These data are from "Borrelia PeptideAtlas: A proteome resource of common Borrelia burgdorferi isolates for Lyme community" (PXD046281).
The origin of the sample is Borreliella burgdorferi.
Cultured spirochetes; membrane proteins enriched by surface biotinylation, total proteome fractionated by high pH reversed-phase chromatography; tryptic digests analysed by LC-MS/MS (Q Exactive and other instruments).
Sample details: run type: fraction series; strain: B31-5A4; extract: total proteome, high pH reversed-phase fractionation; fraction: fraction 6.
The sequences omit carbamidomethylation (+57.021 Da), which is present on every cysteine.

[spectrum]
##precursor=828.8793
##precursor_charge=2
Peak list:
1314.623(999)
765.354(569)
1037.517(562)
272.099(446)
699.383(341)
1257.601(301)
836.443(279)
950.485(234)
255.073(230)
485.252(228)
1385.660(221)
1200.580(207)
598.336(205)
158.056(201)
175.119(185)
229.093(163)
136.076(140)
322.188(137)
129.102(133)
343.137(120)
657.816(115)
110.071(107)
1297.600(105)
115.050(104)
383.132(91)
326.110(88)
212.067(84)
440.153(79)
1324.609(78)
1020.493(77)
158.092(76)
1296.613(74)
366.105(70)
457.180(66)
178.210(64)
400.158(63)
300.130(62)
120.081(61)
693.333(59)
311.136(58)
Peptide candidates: {"[Acetyl]-NN[Deamidated]AGGYSNHTLYFR": 0.70, "[Acetyl]-N[Deamidated]NAGGYSNHTLYFR": 0.30}
Peaks accounted for for the first candidate: 110.07 imm H, 115.05 internal GG, 120.08 imm F, 136.08 imm Y, 158.09 y_1-NH3, 175.12 y_1, 311.14 internal YF, 322.19 y_2, 485.25 y_3, 598.34 y_4, 657.82 y_11 2+, 693.33 y_12 2+, 699.38 y_5, 836.44 y_6, 950.49 y_7, 1020.49 y_8-NH3, 1037.52 y_8, 1200.58 y_9, 1257.60 y_10, 1296.61 y_11-H2O, 1297.60 y_11-NH3, 1314.62 y_11, 1385.66 y_12